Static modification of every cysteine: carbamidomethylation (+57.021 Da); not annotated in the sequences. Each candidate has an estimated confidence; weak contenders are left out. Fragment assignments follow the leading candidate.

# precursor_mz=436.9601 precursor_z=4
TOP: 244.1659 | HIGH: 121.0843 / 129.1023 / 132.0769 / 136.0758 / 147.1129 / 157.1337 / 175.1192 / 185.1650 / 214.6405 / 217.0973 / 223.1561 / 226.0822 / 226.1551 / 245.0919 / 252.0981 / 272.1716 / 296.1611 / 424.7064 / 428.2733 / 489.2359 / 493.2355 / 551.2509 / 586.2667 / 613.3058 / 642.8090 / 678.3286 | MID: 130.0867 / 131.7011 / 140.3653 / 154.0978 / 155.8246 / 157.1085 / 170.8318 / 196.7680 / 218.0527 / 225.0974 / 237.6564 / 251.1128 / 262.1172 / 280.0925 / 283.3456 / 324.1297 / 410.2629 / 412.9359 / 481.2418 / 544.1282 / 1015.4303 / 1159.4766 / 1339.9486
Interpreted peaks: 175.1192: y1 | 272.1716: y2 | 428.2733: y3 | 214.6405: y3++ | 424.7064: y7++ | 493.2355: y8++ | 586.2667: y10++ | 642.8090: y11++ | 678.3286: y12++ | 262.1172: b2 | 157.1085: y1-H2O | 410.2629: y3-H2O | 613.3058: y5-NH3 | 245.0919: b2-NH3 | 324.1297: int. ADH
Putative peptide: FNQALADHSMSDRPR 0.99
Modified residues: none
Error: +0.1 ppm
Share of listed intensity explained: 34%
Backbone bonds with an ion: 9 of 14

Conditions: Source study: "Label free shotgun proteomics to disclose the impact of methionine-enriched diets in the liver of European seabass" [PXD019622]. The origin of the sample is Dicentrarchus labrax. The sample: material: liver; time: 85 days of feeding. Proteolytic enzyme: trypsin. The instrument was Q Exactive.